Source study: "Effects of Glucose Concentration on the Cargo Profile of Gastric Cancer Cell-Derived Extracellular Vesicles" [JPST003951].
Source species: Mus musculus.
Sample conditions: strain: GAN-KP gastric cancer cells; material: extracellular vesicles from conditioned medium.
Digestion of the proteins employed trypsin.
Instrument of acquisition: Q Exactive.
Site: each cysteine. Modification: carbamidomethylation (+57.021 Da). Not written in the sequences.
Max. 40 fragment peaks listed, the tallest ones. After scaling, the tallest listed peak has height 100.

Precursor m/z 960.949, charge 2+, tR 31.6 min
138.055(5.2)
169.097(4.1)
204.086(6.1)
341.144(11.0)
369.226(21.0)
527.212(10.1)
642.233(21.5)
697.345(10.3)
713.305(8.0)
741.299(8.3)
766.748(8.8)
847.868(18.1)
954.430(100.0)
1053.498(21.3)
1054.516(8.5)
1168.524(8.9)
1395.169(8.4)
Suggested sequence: LLPAGDGEDVPCPACPPR, probable, 90%
Chemical formula: C81H129N23O27S2; Intensity explained: 73%; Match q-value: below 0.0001; Protein's organism: Mus musculus; Residues the ladder does not order: P3-E8, P11-C12, P13-C15, P16-R18
Identified fragments: 169.097 internal PA; 341.144 internal PAGD; 369.226 y3; 527.212 internal PAGDGE; 697.345 y6; 847.868 y16++; 954.430 y8; 1053.498 y9; 1168.524 y10